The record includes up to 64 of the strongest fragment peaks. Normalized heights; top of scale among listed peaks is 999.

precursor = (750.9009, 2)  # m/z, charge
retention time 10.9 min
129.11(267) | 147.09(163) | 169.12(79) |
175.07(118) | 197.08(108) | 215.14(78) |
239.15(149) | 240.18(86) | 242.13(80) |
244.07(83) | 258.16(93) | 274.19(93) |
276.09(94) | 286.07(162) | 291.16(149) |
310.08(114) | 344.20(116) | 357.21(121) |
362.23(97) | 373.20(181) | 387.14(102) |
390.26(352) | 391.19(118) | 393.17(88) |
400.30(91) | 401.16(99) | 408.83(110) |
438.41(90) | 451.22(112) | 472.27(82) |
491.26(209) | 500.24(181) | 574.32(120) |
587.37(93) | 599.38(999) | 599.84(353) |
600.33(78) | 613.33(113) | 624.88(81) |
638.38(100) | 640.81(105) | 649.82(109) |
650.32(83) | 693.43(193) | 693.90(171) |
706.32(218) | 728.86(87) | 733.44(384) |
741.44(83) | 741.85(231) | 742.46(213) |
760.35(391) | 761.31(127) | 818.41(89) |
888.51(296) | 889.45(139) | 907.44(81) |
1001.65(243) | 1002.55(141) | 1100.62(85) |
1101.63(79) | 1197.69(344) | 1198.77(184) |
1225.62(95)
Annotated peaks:
y1 +K: 147.09
y3 +NE: 390.26
y5 +AI: 574.32
y7 +GE: 760.35
y8 +K: 888.51
y9 +L: 1001.65
y10 +V: 1100.62
y11 +P: 1197.69
y11^2+: 599.38
y13^2+ +ST: 693.43
b4: 401.16
b5 +V: 500.24
b6 +L: 613.33
b7 +K: 741.44
b12: 1225.62
y1-H2O: 129.11
y2-H2O: 258.16
b3-H2O: 286.07
a2: 175.07
a5: 472.27
a3 or y2: 276.09
a4 or y3-NH3: 373.20
parent-H2O^2+: 741.85
y3 iso1: 391.19
y7 iso1: 761.31
y8 iso1: 889.45
y9 iso1: 1002.55
y11 iso1: 1198.77
Putative peptide: DSTPVLKGEAINEK (prob. 0.99)
PTMs: none
Formula: C64H109N17O24
Taxon: Nitrosopumilus maritimus
Neutral mass: 1499.787 Da
Stretches of unproven order: S2-T3, G8-E9, A10-I11

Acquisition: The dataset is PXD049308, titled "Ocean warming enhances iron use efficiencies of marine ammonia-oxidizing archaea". The origin of the sample is Nitrosopumilus maritimus SCM1. Sample details: strain: SCM1; material: whole cells; medium: trace metal clean medium with 1 mM ammonia. Cleavage enzyme: trypsin. The peptides were measured on Orbitrap Fusion. Expect fragment mass errors of up to 0.5 m/z.